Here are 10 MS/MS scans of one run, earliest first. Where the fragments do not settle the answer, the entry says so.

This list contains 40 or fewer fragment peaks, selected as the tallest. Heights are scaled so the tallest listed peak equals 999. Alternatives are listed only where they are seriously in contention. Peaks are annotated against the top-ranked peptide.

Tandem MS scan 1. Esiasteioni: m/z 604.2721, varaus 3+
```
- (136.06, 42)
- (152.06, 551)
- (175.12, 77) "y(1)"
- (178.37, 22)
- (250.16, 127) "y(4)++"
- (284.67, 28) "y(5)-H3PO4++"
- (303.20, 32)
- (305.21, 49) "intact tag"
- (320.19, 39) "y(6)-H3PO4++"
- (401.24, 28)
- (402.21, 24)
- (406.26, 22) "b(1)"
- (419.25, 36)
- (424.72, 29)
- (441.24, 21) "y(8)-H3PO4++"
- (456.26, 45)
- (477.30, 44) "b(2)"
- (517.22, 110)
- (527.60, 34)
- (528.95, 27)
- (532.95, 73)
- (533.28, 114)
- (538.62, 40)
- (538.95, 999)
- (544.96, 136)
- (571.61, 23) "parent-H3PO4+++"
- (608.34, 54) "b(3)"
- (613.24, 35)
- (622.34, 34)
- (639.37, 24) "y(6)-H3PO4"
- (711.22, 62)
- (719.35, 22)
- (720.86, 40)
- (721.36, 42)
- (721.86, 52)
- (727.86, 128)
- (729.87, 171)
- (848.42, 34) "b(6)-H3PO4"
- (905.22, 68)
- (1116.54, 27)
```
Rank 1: [TMTpro]-TAMGS[Phospho]NQAS[Phospho]PARR
Posterior probability: 90%

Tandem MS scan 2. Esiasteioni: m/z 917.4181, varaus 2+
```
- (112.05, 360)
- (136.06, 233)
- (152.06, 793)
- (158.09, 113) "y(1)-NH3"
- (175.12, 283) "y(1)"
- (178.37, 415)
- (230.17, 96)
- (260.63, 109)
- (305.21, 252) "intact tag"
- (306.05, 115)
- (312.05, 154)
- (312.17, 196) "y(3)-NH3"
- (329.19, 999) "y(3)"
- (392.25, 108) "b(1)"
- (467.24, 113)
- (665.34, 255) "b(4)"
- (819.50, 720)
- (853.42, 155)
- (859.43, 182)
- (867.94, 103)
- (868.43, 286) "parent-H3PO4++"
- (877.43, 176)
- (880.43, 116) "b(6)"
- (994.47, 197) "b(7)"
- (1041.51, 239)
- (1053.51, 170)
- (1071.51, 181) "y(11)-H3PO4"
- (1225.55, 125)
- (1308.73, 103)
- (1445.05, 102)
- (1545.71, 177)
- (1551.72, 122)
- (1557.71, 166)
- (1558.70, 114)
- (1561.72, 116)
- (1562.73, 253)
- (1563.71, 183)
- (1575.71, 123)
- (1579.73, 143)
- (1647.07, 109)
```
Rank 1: [TMTpro]-STGDSQNLGSSS[Phospho]PGR
Posterior probability: 65%
Could also be: [TMTpro]-STGDSQNLGS[Phospho]SSPGR (confidence 15%); [TMTpro]-STGDSQNLGSS[Phospho]SPGR (confidence 10%)

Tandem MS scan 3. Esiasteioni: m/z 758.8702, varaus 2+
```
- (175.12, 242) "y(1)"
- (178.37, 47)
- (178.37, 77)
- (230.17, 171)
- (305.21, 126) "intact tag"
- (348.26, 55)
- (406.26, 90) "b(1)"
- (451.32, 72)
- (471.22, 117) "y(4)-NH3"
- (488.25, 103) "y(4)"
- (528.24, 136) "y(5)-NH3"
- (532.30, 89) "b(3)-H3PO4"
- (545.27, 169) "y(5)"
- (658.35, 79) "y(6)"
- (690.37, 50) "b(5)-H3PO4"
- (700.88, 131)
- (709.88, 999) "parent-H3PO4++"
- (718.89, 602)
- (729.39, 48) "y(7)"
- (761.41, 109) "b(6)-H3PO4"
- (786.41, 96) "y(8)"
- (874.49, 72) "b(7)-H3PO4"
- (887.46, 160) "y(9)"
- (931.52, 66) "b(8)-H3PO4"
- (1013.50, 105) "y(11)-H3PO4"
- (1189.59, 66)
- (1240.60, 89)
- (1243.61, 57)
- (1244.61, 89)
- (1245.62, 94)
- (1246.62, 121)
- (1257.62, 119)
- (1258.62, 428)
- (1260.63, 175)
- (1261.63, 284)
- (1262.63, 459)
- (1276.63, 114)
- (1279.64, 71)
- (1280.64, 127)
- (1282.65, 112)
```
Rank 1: [TMTpro]-TGS[Phospho]TGALGPSER
Posterior probability: 98%

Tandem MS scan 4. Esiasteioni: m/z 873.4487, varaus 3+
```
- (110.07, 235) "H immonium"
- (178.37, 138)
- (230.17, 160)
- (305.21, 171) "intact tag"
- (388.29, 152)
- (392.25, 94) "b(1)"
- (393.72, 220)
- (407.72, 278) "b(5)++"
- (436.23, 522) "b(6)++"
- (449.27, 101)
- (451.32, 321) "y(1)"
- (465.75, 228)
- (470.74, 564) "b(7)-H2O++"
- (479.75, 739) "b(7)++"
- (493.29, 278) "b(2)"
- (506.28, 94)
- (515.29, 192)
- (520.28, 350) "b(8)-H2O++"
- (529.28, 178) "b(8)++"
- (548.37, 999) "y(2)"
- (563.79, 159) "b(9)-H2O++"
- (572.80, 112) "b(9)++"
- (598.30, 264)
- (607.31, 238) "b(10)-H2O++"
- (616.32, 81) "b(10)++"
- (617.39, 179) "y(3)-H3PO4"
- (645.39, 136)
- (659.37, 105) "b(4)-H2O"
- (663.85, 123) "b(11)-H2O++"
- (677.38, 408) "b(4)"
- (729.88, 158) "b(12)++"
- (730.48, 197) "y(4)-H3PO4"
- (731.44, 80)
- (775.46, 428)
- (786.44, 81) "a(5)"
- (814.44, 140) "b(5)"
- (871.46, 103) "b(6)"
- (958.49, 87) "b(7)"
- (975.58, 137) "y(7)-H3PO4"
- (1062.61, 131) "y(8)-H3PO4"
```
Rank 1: [TMTpro]-STPSHGSVSSLNSTGSLS[Phospho]PK[TMTpro]
Posterior probability: 99%

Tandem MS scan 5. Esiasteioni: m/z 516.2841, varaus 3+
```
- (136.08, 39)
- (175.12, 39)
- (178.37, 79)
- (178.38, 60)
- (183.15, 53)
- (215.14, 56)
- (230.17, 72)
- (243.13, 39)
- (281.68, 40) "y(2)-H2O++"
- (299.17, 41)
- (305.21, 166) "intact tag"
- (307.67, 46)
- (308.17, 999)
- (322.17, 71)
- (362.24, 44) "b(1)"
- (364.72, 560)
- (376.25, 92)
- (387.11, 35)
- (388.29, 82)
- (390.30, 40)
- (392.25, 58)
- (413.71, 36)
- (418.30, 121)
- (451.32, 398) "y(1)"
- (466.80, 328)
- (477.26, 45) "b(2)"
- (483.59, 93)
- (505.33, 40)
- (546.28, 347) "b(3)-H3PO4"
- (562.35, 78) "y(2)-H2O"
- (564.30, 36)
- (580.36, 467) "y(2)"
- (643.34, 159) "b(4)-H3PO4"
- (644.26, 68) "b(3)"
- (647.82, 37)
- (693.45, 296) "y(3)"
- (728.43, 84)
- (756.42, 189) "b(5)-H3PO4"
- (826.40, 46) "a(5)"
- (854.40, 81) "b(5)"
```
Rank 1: [TMTpro]-GDS[Phospho]PIIEK[TMTpro]
Posterior probability: 99%

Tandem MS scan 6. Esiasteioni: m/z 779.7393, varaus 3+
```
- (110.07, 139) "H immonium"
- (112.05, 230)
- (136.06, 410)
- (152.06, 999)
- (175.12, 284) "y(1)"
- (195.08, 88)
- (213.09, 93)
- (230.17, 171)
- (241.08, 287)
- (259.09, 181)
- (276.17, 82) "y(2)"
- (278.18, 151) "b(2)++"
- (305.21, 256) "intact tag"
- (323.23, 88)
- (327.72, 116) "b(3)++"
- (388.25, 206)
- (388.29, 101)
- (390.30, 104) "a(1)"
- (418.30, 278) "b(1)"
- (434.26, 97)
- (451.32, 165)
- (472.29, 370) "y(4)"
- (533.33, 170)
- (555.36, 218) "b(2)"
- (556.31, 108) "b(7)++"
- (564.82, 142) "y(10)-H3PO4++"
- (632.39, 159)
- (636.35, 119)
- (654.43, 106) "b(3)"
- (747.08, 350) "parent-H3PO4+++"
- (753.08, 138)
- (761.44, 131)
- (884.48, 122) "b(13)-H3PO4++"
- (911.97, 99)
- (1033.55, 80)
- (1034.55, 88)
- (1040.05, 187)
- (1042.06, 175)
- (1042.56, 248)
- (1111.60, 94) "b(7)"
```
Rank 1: [TMTpro]-LHVVENDFVGRQS[Phospho]PVTR
Posterior probability: 90%

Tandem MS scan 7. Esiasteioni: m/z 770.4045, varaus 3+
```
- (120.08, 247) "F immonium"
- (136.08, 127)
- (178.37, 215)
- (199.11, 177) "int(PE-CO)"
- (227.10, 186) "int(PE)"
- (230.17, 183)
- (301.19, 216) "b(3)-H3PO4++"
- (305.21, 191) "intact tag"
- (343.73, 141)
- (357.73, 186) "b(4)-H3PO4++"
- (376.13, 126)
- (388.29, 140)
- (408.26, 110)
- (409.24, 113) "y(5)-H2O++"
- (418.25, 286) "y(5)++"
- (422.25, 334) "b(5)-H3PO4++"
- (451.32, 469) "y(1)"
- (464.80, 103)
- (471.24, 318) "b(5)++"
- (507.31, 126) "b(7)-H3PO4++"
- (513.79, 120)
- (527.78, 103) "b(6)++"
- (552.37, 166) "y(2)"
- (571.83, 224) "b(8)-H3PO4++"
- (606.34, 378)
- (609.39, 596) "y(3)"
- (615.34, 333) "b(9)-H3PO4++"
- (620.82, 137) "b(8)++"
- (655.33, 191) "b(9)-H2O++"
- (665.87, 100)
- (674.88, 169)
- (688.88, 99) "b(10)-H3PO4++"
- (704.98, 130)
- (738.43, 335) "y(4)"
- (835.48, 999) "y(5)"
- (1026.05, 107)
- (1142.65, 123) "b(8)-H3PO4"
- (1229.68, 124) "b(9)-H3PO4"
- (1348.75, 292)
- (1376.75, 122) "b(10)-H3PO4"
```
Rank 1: [TMTpro]-RAS[Phospho]LEIGESFPEGTK[TMTpro]
Posterior probability: 99%

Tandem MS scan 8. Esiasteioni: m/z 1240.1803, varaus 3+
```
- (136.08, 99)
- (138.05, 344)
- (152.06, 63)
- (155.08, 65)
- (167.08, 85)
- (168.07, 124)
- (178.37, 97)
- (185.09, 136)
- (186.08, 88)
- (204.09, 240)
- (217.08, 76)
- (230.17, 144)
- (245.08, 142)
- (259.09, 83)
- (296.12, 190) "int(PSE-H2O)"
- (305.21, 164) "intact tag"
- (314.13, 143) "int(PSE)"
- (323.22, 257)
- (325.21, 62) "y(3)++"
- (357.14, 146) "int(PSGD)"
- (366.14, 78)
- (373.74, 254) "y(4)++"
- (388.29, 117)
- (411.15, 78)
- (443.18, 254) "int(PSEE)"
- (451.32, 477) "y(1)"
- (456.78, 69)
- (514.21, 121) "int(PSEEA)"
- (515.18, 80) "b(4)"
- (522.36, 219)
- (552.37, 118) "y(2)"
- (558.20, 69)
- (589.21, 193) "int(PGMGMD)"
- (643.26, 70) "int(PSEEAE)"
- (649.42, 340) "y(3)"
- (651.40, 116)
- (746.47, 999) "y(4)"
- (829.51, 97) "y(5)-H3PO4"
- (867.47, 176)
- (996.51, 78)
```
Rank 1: [Acetyl]-MEDPSEEAEQPSGDPGMGMDSVEAGDTT[Phospho]PPTK[TMTpro]
Posterior probability: 55%

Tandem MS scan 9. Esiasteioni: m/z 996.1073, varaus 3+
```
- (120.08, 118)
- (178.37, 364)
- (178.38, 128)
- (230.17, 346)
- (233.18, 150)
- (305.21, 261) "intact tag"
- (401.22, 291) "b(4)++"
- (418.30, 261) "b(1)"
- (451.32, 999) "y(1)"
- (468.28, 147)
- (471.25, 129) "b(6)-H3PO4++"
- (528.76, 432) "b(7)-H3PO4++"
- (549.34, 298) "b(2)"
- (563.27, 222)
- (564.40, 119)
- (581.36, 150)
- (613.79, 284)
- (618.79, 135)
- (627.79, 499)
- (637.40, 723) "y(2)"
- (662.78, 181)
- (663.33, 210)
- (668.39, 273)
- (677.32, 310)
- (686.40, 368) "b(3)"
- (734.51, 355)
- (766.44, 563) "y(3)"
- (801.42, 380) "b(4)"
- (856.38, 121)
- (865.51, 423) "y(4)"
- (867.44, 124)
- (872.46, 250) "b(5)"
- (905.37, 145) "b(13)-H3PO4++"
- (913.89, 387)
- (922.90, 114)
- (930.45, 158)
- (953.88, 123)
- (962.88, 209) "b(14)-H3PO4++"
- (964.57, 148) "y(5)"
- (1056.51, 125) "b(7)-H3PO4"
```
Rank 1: [TMTpro]-LMHDAS[Phospho]DS[Phospho]EVDQDDVVEWK[TMTpro]
Posterior probability: 99%

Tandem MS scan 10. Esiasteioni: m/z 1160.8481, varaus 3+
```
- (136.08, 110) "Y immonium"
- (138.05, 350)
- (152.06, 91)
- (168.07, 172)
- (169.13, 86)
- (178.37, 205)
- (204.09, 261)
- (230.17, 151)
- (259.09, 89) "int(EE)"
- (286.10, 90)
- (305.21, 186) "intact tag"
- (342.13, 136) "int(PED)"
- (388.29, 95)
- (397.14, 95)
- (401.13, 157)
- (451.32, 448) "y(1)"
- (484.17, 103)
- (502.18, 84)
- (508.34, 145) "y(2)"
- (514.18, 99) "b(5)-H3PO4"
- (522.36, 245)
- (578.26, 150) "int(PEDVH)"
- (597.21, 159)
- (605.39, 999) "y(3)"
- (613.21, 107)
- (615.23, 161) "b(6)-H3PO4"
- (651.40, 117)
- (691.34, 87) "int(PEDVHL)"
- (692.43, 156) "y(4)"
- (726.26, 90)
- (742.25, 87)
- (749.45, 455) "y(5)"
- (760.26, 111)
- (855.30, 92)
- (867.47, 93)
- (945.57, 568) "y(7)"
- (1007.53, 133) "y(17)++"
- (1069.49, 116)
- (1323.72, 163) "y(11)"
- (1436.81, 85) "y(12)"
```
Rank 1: [Acetyl]-ASES[Phospho]DTEEFYDAPEDVHLGTGYPVGSPGK[TMTpro]
Posterior probability: 55%
Could also be: [Acetyl]-AS[Phospho]ESDTEEFYDAPEDVHLGTGYPVGSPGK[TMTpro] (confidence 25%); [Acetyl]-ASESDT[Phospho]EEFYDAPEDVHLGTGYPVGSPGK[TMTpro] (confidence 10%)

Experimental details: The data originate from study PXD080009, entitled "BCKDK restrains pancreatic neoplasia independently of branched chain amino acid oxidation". The sample was prepared from Mus musculus. Mouse pancreas tissue from a KRAS G12D PanIN model was analysed to study the role of BCKDK and BCKDH complex loss in pancreatic neoplasia. Phosphopeptides were enriched and quantified with TMT 16-plex labelling. Sample conditions: material: pancreas tissue; extract: phosphopeptide enrichment (Fe-NTA). Proteins were proteolysed with trypsin. Recorded with HCD fragmentation (instrument: Orbitrap Fusion Lumos).